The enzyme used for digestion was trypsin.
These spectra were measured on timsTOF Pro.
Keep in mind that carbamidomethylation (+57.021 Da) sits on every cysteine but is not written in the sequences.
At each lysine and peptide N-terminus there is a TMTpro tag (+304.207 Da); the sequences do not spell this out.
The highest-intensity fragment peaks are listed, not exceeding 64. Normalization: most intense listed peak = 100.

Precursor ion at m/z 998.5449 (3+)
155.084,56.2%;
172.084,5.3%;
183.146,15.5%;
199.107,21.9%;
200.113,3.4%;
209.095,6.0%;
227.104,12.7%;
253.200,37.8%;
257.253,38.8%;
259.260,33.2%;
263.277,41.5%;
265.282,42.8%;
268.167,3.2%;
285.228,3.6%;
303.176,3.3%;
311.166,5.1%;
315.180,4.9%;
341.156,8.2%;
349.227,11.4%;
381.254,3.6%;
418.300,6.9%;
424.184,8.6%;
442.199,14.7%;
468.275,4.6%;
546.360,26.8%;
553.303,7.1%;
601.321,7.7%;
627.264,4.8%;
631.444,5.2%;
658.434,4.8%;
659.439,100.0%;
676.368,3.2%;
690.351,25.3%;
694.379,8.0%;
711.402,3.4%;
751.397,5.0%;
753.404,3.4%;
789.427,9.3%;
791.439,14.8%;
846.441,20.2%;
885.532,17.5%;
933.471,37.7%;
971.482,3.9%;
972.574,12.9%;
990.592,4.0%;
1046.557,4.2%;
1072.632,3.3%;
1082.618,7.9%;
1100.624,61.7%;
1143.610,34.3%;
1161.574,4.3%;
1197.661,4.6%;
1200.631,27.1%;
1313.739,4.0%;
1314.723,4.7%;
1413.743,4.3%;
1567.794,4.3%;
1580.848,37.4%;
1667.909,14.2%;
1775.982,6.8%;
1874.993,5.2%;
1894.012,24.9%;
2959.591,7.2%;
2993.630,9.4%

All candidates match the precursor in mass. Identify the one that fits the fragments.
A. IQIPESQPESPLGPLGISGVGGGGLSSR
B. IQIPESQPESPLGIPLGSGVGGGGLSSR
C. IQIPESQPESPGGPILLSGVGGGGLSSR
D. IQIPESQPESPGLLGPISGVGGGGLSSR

Candidate D. The b and y ions that match come to 17 for A, 17 for B, 16 for C and 19 for D.

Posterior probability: 99%
Assignments: 659.439 is b3, 1100.624 is b7, 933.471 is y11, 1580.848 is y18, 1143.610 is y13, 1200.631 is y14, 546.360 is b2, 690.351 is y8, 1894.012 is y21, 199.107 is internal PE-28, 846.441 is y10, 885.532 is b5, 1667.909 is y19, 972.574 is b6, 227.104 is internal PE, 2993.630 is precursor, 789.427 is y9, 1082.618 is b7-18, 418.300 is b1, 1775.982 is b14-18, 631.444 is a3, 1197.661 is b8, 1413.743 is b10, 1046.557 is y12, 1313.739 is y15, 1072.632 is a7, 268.167 is internal PGL